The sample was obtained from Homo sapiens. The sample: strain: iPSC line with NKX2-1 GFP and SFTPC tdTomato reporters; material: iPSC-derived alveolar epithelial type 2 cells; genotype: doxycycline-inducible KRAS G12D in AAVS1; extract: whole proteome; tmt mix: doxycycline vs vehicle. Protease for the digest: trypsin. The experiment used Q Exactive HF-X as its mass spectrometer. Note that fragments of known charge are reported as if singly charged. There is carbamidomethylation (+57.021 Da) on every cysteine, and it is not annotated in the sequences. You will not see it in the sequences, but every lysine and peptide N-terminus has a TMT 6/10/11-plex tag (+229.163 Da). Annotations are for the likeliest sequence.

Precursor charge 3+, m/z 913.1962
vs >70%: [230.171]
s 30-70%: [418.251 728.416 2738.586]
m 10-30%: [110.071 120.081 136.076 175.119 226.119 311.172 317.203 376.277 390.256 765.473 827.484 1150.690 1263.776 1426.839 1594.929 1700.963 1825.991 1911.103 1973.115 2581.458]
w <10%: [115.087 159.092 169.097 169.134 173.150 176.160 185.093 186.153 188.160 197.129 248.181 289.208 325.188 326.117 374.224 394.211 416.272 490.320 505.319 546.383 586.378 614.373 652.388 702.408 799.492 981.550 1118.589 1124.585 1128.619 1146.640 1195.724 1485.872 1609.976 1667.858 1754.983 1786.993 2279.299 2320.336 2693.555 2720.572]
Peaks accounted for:
ion	m/z
immonium F	120.081
whole tag	230.171
a1	289.208
int PVN	311.172
b1	317.203
y1	376.277
a2	390.256
b2	418.251
y2	505.319
a4	586.378
b4	614.373
y3	652.388
b5	728.416
y4	765.473
a6	799.492
b6	827.484
y6	981.550
y7	1128.619
y8	1485.872
b11	1609.976
y10	1700.963
y12	1911.103
b14	1973.115
y16	2320.336
Sequences that fit: {"STPVNVPISQKFTDLFEK": "secure"}
Modified residues: only the fixed ones | Precursor mass error: -0.1 ppm | Bond coverage: 13 of 17 | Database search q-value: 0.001 | Protein: Programmed cell death 6-interacting protein (PDCD6IP, Q8WUM4) | Species: Homo sapiens | Order not shown by the fragments: P3-V4, P7-I8, S9-Q10, T13-D14